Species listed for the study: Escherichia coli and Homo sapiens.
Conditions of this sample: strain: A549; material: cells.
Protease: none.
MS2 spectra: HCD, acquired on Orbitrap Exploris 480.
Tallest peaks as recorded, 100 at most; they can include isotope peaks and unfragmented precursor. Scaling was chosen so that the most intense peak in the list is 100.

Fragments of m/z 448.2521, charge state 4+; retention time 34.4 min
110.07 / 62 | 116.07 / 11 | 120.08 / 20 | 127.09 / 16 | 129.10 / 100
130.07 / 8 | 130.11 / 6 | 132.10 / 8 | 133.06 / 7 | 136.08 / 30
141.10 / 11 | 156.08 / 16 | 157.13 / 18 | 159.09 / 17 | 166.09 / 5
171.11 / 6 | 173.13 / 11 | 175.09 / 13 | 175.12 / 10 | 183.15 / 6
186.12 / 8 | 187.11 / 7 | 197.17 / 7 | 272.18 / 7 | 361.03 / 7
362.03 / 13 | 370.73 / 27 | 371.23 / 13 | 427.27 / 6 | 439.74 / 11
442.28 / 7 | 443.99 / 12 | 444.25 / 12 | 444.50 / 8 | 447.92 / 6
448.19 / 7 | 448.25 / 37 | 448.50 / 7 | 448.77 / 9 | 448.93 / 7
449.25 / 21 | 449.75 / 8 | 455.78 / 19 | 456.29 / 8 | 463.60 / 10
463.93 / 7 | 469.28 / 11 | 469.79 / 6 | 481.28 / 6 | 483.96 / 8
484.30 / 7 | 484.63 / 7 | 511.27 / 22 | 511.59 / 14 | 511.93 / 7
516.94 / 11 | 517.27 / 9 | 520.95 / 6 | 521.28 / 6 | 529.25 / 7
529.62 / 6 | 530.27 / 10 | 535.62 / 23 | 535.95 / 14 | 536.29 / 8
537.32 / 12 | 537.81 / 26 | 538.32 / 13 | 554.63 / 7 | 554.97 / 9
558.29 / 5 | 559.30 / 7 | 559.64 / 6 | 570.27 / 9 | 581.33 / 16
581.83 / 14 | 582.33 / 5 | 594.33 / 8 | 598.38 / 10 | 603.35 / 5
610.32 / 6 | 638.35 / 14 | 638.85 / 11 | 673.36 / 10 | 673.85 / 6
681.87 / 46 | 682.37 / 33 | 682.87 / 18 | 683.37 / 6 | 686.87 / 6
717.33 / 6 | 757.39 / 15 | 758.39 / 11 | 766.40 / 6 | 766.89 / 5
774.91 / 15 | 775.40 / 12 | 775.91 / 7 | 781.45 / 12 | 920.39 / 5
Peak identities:
| m/z | ion |
|---|---|
| 187.11 | y2 |
| 442.28 | y4 |
| 781.45 | y7 |
| 469.28 | y8++ |
| 537.81 | y9++ |
| 581.33 | y10++ |
| 638.35 | y11++ |
| 681.87 | y12++ |
| 774.91 | y13++ |
| 516.94 | y13+++ |
| 554.63 | y14+++ |
| 673.36 | y12-NH3++ |
| 766.40 | y13-NH3++ |
| 443.99 | precursor-NH3++++ |
| 448.25 | precursor++++ |
| 110.07 | Imm-H |
| 159.09 | Imm-W |
| 444.25 | precursor-NH3++++ iso1 |
| 444.50 | precursor-NH3++++ iso2 |
| 448.50 | precursor++++ iso1 |
| 469.79 | y8++ iso1 |
| 517.27 | y13+++ iso1 |
| 538.32 | y9++ iso1 |
| 554.97 | y14+++ iso1 |
| 581.83 | y10++ iso1 |
| 582.33 | y10++ iso2 |
| 638.85 | y11++ iso1 |
| 673.85 | y12-NH3++ iso1 |
| 682.37 | y12++ iso1 |
| 682.87 | y12++ iso2 |
| 683.37 | y12++ iso3 |
| 766.89 | y13-NH3++ iso1 |
Putative IDs:
1) KLWSNSHRPELVRPA, probability 0.99
Mods: none | Monoisotopic mass: 1788.9747 Da | Share of listed intensity explained: 38% | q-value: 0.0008 | Protein match: Aldo-keto reductase family 1 member C2 (AKR1C2, P52895) | Protein positions: 84-98 | Species: Homo sapiens | Neutral mass: 1788.979 Da